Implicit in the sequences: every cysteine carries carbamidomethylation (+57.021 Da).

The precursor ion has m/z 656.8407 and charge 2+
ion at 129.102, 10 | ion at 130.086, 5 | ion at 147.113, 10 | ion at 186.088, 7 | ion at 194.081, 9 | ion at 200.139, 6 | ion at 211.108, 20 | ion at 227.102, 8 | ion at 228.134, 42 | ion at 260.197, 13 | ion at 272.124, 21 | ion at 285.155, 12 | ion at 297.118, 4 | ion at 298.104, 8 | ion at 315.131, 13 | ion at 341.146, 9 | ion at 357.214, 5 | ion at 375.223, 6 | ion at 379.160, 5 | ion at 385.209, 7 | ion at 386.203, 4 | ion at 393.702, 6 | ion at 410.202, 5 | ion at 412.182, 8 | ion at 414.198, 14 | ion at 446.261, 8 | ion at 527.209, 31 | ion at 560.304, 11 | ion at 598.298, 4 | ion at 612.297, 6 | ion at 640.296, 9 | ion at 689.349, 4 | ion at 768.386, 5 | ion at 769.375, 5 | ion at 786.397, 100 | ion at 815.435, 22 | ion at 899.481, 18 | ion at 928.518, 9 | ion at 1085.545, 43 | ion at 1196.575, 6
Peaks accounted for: none
Top hit: no confident match

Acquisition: Proteolysis was carried out with trypsin. Acquired on Q Exactive with HCD.